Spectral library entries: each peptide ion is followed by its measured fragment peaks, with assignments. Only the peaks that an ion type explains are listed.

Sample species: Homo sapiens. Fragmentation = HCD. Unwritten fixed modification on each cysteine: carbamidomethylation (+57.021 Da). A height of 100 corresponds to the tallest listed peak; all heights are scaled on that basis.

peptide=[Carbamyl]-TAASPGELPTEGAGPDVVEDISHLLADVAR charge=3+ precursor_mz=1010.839
175.1181 32 y(1)
198.0858 62 b(2)-H2O
216.0971 39 b(2)
287.1328 94 b(3)
316.1494 15 int(DIS)
344.1447 15 int(VED)
345.2221 33 y(3)
374.1660 26 b(4)
531.2871 45 y(5)
644.3719 34 y(6)
757.4582 28 y(7)
874.9679 32 y(16)²⁺
894.5142 22 y(8)
903.4752 18 y(17)²⁺
981.5506 38 y(9)
1023.0184 18 y(20)-H2O²⁺
1082.5509 17 y(21)²⁺
1122.0782 26 y(22)-H2O²⁺
1131.0658 100 y(22)²⁺
1187.6199 30 y(23)²⁺
1209.6692 23 y(11)
1329.1908 35 y(26)²⁺
1338.7079 18 y(12)
1437.7805 44 y(13)
1748.9443 33 y(16)
1805.9572 49 y(17)
1877.0129 25 y(18)
Chance of being right: 99%

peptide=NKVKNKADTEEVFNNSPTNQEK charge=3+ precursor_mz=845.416
120.0815 9 immonium F
129.1031 9 y(1)-H2O
147.1128 5 y(1)
199.1083 3 int(PT)
231.0976 4 int(TE)
258.1453 5 y(2)-H2O
276.1555 6 y(2)
358.6821 5 y(6)²⁺
387.1894 6 y(3)-NH3
404.2093 4 y(3)
518.2580 7 y(4)
619.3047 16 y(5)
716.3612 100 y(6)
803.3895 39 y(7)
917.4312 42 y(8)
1031.4811 49 y(9)
1161.5214 17 y(10)-NH3
1178.5494 51 y(10)
1277.6210 7 y(11)
Chance of being right: 90%